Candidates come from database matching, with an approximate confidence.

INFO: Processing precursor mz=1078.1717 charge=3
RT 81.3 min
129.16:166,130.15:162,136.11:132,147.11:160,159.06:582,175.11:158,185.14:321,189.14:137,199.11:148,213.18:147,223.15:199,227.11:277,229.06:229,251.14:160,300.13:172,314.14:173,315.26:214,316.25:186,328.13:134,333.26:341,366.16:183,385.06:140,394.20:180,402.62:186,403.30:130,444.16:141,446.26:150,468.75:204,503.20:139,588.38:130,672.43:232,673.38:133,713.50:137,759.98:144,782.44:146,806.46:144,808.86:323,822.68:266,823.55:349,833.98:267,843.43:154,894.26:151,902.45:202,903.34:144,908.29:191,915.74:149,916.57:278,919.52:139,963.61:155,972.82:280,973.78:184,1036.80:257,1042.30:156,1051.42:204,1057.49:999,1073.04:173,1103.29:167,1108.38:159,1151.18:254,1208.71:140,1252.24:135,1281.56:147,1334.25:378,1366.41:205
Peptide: DTADISDRENVQYHWIQVENM[Oxidation]PEIWK (probable)
Modified residues: oxidation on M21
Calculated mass: 3231.4931 Da
Intensity explained: 26%
Protein: assimilatory sulfite reductase (ferredoxin) (MSMEI_4414, I7FQ98)
Residues: 138-163
Species: Mycolicibacterium smegmatis
Measured neutral mass: 3231.493 Da
Order taken from the database: D1-D4, I5-I16, V18-M21, P22-E23
Assignments: 129.16 y(1)-H2O | 136.11 imm. Y | 147.11 y(1) | 159.06 imm. W | 189.14 a(2) | 199.11 b(2)-H2O | 315.26 y(2)-H2O | 333.26 y(2) | 385.06 b(4)-H2O | 403.30 b(4) | 446.26 y(3) | 672.43 y(5) | 673.38 y(5) M+1 | 963.61 b(16)-H2O²⁺ | 972.82 b(16)²⁺ | 1036.80 b(17)²⁺ | 1281.56 b(21)²⁺

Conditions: Organism of origin: Mycolicibacterium smegmatis. Recorded for this sample: material: whole cells; medium: Middlebrook 7H9; time: mid-exponential phase (OD600 0.8); genotype: nagA deletion mutant. The protease used was trypsin. Instrument | Orbitrap Fusion. Expect fragment mass errors of up to 0.5 m/z.